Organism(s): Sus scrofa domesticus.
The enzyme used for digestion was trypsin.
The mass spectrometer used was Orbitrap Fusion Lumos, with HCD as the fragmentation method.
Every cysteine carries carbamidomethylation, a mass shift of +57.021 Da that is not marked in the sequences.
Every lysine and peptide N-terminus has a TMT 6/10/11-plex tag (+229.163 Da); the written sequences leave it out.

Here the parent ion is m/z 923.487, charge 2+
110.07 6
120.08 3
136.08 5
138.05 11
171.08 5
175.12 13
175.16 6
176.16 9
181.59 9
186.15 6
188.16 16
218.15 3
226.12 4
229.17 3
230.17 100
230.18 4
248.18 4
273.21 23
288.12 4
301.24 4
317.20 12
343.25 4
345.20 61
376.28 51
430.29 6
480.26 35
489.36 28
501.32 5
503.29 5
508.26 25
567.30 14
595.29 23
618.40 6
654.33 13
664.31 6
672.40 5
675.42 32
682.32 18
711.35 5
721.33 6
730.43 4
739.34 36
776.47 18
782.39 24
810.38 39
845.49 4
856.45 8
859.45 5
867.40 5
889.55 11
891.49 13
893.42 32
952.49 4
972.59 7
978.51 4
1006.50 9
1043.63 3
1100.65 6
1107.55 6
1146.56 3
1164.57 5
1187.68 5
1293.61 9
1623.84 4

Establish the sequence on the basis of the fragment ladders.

Precursor: m/z 923.487; charge: 2+; neutral mass: 1844.959 Da.

The y ladder begins at 19.018 (water plus a proton) and is read from the C-terminus:
y1 376.28: +357.26 = K(+229.16)
y2 489.36: +113.08 = L/I
y3 618.40: +129.04 = E
y4 675.42: +57.02 = G
y5 776.47: +101.05 = T
y6 889.55: +113.08 = L/I
Interval from the last y ion to the full peptide (MH+): 956.42 = residues not identified by this step

b ladder from the N-terminus, baseline proton = 1.007:
b1 345.20: +344.19 = D with the terminal +229.16
b2 508.26: +163.06 = Y
b3 595.29: +87.03 = S
b4 682.32: +87.03 = S
b5 739.34: +57.02 = G
b6 810.38: +71.04 = A

The complement of y 889.55 lies 147.04 from b 810.38: M(+15.99)

The assignment is DYSSGAM(+15.99)LTGELK, and calculation gives its mass as 1844.960 Da. These steps cannot tell L from I.

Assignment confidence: 0.99
Peak assignments:
ion	m/z
immonium Y	136.08
intact tag	230.17
int TGE	288.12
a1	317.20
b1	345.20
y1	376.28
a2	480.26
y2	489.36
b2	508.26
a3	567.30
b3	595.29
y3	618.40
a4	654.33
b4-H2O	664.31
y4	675.42
b4	682.32
a5	711.35
b5-H2O	721.33
b5	739.34
y5	776.47
a6	782.39
b6	810.38
y6	889.55
p-CH4SO++	891.49
b7-CH4SO	893.42
y7-CH4SO	972.59
b8-CH4SO	1006.50
y8-CH4SO	1043.63
y9-CH4SO	1100.65
b9-CH4SO	1107.55
b10-CH4SO	1164.57
y10-CH4SO	1187.68
b11-CH4SO	1293.61